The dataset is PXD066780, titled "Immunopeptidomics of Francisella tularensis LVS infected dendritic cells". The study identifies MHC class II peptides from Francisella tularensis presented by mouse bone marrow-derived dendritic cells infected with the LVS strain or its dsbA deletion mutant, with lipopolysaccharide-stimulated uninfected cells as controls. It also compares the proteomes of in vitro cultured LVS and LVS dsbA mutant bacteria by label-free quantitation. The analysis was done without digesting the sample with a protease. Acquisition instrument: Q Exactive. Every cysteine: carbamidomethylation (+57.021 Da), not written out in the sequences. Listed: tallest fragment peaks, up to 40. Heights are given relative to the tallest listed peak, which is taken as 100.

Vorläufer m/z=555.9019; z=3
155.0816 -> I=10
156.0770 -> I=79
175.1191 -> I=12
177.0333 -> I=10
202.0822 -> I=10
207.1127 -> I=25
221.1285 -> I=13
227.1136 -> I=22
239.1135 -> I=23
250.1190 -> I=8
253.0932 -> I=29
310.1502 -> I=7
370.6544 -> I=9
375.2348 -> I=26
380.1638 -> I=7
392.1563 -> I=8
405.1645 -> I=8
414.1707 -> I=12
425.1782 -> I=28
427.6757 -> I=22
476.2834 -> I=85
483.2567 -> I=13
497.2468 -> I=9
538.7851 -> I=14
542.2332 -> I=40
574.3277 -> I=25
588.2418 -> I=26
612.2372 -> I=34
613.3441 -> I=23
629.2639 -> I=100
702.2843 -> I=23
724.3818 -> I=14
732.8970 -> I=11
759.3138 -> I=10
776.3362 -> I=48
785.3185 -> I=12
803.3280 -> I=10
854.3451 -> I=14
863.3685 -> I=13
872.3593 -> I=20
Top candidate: ATHDYNTSFSNSNAH
Confidence in the match: firm, 99%
Formula: C69H96N22O27; Calculated monoisotopic mass: 1664.6815 Da; Precursor mass error: +1.4 ppm; Bonds covered: 10 of 14; Measured neutral mass: 1664.684 Da; Stretches of unproven order: A1-H3, N11-N13
Assignments:
156.0770	y1
227.1136	y2
542.2332	y5
629.2639	y6
776.3362	y7
863.3685	y8
310.1502	b3
425.1782	b4
588.2418	b5
702.2843	b6
803.3280	b7
612.2372	y6-17
759.3138	y7-17
155.0816	b2-18
785.3185	b7-18
872.3593	b8-18
202.0822	int. SN
239.1135	int. TH
253.0932	int. HD